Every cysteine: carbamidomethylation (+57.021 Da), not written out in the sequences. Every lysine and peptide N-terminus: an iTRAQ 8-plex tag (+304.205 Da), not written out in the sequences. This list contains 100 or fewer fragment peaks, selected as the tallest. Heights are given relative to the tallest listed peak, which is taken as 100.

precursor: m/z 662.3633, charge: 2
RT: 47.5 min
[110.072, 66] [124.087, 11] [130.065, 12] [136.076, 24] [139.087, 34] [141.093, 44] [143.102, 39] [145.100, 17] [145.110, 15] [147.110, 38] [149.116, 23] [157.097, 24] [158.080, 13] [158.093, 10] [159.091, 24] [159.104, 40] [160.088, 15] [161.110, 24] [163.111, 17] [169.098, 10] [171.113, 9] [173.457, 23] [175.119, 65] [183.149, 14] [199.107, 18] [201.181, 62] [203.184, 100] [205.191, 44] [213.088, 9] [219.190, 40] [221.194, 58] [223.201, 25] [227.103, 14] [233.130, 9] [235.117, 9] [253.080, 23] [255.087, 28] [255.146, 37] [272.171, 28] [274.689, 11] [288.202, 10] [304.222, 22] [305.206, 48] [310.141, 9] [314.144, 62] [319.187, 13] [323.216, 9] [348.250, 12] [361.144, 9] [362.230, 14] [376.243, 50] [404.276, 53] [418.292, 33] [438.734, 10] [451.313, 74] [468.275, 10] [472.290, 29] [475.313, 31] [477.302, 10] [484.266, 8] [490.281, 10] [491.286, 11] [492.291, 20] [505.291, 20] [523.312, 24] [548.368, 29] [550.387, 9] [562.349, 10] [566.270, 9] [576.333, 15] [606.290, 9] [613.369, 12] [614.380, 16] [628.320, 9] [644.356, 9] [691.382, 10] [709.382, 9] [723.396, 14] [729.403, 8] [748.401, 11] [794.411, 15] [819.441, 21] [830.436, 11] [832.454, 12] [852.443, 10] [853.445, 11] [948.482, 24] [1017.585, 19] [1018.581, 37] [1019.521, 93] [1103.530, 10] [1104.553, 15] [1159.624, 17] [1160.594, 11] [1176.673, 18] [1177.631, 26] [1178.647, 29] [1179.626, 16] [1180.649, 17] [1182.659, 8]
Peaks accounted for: 158.09 = y1-NH3, 175.12 = y1, 255.15 = y2-NH3, 272.17 = y2, 348.25 = a1, 376.24 = b1, 472.29 = y4, 477.30 = a2, 505.29 = b2, 576.33 = b3, 723.40 = b4, 748.40 = y6, 819.44 = y7, 852.44 = b5, 948.48 = y8
Candidate: AEAFESIPR
Match probability: 99%
Modified residues: only the fixed ones
Precursor mass error: -1.3 ppm
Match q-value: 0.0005
Measured neutral mass: 1322.712 Da
Termini: one end was not made by the enzyme
Order not shown by the fragments: S6-I7

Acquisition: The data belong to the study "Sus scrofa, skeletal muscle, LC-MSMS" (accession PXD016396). Sample species: Sus scrofa domesticus. Experimental condition: run type: fraction series; strain: Duroc x Landrace x Large White crossbred; material: longissimus dorsi skeletal muscle; multiplexed diets: control (1.31% lysine), lysine deficiency (0.83% lysine), lysine rescue, pooled reference; fraction: 12. The proteins had been digested by trypsin. Spectra were acquired by HCD fragmentation; the instrument was Orbitrap Fusion.